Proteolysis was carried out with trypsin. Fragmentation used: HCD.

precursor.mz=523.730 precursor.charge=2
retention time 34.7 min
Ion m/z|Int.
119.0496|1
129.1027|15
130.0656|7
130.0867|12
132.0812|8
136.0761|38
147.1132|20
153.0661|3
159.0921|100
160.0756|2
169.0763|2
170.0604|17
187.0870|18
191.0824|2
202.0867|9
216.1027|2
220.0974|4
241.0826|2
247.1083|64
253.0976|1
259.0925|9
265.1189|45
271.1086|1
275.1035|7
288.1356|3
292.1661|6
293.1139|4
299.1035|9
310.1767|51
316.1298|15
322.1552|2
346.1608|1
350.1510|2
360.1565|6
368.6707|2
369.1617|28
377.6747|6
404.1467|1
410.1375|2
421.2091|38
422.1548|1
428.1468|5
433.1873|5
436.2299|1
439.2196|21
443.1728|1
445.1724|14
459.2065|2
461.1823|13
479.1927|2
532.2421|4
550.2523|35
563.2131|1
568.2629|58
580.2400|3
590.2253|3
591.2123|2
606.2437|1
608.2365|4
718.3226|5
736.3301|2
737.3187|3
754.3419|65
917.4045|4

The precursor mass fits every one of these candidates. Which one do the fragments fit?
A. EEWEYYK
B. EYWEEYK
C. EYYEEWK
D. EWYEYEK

EYWEEYK (B).

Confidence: confident
Annotated peaks: 129.1027 = y1-18; 130.0867 = y1-17; 136.0761 = Imm-Y; 147.1132 = y1; 159.0921 = Imm-W; 241.0826 = internal-EE-18; 259.0925 = internal-EE; 265.1189 = a2; 275.1035 = b2-18; 288.1356 = internal-WE-28; 292.1661 = y2-18; 293.1139 = b2; 310.1767 = y2; 316.1298 = internal-WE; 322.1552 = internal-YW-28; 350.1510 = internal-YW; 368.6707 = y5-18^2; 369.1617 = y5-17^2; 377.6747 = y5^2; 404.1467 = internal-EEY-18; 421.2091 = y3-18; 422.1548 = internal-EEY; 439.2196 = y3; 445.1724 = internal-WEE; 459.2065 = y6^2; 461.1823 = b3-18; 479.1927 = b3; 550.2523 = y4-18; 568.2629 = y4; 580.2400 = a4; 590.2253 = b4-18; 608.2365 = b4; 736.3301 = y5-18; 737.3187 = y5-17; 754.3419 = y5; 917.4045 = y6